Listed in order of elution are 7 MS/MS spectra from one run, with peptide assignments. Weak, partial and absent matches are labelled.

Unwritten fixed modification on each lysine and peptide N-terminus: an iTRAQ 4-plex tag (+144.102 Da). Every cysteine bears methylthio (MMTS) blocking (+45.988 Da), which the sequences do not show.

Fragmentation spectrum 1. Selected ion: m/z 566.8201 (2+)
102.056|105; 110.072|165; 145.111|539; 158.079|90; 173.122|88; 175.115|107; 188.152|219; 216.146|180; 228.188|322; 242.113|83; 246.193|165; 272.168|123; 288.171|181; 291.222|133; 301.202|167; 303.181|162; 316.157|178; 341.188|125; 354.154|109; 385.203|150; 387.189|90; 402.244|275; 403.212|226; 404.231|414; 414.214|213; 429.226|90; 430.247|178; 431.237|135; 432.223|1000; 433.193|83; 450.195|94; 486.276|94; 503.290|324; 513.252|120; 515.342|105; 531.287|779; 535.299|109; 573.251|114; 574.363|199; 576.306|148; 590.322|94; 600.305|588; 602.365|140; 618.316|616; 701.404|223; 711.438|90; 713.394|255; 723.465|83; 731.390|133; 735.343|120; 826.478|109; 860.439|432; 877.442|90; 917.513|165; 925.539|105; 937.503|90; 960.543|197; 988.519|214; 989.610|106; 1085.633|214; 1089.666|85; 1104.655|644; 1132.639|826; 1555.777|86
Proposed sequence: RMDALVQR
Estimated confidence: 0.30
Alternative assignments: none in contention
Peaks accounted for: intact tag = 145.111 | y2 = 303.181 | y3 = 402.244 | a4 = 590.322 | b4-H2O = 600.305 | b4 = 618.316 | y6 = 701.404 | b5-H2O = 713.394 | b5 = 731.390 | precursor = 1132.639

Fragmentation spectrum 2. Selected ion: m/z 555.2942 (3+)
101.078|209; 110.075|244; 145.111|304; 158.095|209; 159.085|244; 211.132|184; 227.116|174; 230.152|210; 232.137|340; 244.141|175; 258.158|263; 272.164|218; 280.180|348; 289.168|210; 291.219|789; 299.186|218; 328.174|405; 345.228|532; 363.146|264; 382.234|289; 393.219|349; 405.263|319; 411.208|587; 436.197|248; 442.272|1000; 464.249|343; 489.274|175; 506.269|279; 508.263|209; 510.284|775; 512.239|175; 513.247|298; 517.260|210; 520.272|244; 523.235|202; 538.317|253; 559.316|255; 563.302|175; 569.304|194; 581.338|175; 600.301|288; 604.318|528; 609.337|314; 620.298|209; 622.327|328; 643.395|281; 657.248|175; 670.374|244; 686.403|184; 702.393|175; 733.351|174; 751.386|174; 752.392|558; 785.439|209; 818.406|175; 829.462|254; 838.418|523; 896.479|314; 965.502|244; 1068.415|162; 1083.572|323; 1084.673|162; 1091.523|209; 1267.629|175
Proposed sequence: TFAWTQVSGHNK
Estimated confidence: 0.50
Alternative assignments: none in contention
Peaks accounted for: intact tag = 145.111 | y1 = 291.219 | b2 = 393.219 | y2 = 405.263 | b5 = 751.386 | y6 = 785.439 | y7-NH3 = 896.479

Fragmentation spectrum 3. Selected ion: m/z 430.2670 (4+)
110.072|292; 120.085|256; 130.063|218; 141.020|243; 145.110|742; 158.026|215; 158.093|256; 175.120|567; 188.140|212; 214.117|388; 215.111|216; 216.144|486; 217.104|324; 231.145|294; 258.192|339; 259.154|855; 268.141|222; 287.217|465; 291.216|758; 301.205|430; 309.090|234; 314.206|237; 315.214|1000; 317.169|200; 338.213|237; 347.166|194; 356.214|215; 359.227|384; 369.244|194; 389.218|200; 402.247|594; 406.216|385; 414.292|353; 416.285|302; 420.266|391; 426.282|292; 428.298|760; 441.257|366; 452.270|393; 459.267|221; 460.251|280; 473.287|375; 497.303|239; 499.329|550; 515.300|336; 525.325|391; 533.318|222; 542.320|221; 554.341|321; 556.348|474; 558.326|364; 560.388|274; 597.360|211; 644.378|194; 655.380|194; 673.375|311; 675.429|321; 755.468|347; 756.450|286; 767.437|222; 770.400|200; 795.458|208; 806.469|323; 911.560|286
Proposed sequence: LRQLEKELEK
Estimated confidence: 0.30
Alternative assignments: none in contention
Peaks accounted for: intact tag = 145.110 | b1 = 258.192 | y1 = 291.216 | y2-H2O = 402.247 | b2 = 414.292 | b3-NH3 = 525.325 | y4-H2O = 644.378

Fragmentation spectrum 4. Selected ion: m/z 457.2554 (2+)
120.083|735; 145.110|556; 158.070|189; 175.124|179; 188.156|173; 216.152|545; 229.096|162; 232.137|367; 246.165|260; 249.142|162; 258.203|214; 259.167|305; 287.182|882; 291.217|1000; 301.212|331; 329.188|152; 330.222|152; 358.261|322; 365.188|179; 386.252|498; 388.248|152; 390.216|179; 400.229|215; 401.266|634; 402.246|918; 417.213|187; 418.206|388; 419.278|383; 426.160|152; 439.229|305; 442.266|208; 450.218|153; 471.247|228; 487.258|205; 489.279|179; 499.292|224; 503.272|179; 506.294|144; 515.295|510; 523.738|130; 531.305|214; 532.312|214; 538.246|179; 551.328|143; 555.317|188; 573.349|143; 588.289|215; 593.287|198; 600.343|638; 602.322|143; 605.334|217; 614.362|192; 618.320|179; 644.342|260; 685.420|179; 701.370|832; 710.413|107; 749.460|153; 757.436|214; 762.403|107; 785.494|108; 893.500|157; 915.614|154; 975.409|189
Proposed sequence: unknown

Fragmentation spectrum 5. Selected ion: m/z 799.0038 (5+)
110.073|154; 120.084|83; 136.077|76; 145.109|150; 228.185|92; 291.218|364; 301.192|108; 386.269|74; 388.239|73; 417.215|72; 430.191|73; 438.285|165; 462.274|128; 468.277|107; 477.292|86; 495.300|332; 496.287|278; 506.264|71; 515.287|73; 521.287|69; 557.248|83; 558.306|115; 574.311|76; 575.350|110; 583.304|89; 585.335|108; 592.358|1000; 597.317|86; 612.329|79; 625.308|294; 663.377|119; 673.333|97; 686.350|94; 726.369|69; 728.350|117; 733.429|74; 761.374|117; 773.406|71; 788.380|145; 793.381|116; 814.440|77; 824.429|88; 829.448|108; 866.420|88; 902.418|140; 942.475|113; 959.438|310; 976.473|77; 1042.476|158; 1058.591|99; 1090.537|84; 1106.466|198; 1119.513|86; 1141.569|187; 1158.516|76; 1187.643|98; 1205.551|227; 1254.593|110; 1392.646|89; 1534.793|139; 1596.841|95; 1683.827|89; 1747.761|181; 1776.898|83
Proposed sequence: unknown

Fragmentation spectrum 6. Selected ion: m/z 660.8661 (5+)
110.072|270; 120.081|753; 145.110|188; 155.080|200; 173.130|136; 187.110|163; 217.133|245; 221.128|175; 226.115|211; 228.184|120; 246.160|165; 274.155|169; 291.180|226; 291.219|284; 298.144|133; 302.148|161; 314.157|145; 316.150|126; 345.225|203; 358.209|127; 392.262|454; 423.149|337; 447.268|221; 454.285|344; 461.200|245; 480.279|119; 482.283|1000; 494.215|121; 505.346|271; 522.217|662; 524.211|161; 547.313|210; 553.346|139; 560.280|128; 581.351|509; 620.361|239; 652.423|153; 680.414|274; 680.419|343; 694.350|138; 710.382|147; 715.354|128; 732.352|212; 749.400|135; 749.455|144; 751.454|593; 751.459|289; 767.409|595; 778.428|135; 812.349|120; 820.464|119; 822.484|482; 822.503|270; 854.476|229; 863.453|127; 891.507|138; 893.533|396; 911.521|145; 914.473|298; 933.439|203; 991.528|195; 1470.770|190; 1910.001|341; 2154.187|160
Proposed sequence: no reliable match

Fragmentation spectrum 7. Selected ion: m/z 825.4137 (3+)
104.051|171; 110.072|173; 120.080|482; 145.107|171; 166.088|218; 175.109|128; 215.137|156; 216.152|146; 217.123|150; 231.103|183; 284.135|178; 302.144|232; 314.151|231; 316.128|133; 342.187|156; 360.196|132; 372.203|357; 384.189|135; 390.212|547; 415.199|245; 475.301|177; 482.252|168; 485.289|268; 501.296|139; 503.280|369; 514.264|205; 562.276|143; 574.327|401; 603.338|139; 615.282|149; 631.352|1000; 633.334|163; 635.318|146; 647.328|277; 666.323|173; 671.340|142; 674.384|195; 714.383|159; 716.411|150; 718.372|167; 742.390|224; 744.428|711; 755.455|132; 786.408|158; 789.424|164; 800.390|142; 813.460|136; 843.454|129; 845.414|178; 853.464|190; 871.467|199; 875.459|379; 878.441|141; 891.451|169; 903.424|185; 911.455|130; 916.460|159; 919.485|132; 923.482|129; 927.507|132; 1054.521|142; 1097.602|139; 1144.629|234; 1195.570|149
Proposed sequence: ERGYEVTYVRNITDIDDK
Estimated confidence: 0.50
Alternative assignments: none in contention
Peaks accounted for: y7++ = 482.252 | b6 = 878.441

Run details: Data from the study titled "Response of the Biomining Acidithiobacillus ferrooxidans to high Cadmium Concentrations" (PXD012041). The sample analysed here came from Acidithiobacillus ferrooxidans ATCC 53993. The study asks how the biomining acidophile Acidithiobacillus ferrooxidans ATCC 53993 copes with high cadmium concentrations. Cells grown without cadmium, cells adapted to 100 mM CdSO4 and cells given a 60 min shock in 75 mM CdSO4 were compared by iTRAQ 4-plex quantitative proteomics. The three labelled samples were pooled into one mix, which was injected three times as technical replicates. Conditions of this sample: strain: ATCC 53993; material: cells; itraq mix: control (114), adapted to 100 mM CdSO4 (115), 60 min shock in 75 mM CdSO4 (116). Proteins were digested with trypsin. Which instrument? TripleTOF 5600.